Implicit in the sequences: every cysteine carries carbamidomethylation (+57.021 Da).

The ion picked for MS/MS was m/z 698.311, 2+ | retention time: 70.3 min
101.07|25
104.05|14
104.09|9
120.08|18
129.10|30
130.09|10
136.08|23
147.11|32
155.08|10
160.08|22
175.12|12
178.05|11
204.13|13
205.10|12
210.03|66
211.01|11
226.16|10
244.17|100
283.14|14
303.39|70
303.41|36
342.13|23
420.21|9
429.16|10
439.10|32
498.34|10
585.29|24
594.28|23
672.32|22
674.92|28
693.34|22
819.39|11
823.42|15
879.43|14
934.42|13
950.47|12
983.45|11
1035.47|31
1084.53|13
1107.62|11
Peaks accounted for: 147.11 y1 | 244.17 y2 | 585.29 y5 | 672.32 y6 | 819.39 y7 | 934.42 y8 | 1035.47 y9 | 129.10 y1-H2O | 130.09 y1-NH3 | 226.16 y2-H2O | 205.10 a2 | 342.13 internal PED | 429.16 internal SPED | 101.07 Q immonium | 104.05 M immonium | 120.08 F immonium
Suggested sequence: MTQTDFSPEDPK - secure, 99%
Formula: C59H90N14O23S | Share of listed intensity explained: 44% | Cleavages seen: 7 of 11 | Precursor neutral mass: 1394.607 Da | Order not fixed by the main ion series: M1-Q3, P8-D10

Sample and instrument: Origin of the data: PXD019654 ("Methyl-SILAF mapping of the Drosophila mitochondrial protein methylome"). Sample source (organism): Drosophila melanogaster. Digestion protease: trypsin. Peptide fragmentation: HCD.